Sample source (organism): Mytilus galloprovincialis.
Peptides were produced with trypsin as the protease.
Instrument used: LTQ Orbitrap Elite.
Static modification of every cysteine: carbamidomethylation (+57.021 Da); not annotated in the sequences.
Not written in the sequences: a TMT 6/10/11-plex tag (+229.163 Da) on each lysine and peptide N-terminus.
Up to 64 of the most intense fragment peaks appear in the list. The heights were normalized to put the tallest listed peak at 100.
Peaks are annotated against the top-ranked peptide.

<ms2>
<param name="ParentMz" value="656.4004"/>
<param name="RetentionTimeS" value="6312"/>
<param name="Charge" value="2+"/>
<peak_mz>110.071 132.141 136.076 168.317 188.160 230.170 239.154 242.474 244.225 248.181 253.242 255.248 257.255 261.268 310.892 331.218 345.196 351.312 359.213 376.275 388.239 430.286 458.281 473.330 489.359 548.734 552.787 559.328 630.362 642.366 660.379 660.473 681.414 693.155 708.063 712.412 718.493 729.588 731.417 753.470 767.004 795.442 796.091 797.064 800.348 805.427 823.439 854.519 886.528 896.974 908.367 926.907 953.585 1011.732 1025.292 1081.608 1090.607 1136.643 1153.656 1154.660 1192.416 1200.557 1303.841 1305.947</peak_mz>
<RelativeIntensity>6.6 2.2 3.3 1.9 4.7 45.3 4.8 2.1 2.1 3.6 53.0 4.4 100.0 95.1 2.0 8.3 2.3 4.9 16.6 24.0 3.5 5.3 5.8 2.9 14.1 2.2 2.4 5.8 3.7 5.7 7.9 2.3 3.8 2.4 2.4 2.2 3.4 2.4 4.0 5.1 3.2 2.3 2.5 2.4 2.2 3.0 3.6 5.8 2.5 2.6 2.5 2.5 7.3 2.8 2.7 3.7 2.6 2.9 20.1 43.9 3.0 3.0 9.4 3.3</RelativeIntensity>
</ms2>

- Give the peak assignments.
  Y immonium 136.08 | intact tag 230.17 | a1 331.22 | b1 359.21 | y1 376.28 | a2 430.29 | b2 458.28 | y2 489.36 | b3 559.33 | b4-H2O 642.37 | b4 660.38 | y4 753.47 | a5 795.44 | b5-H2O 805.43 | b5 823.44 | y5 854.52 | y6 953.59

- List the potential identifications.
  EVTTYLK
Est. probability: 0.98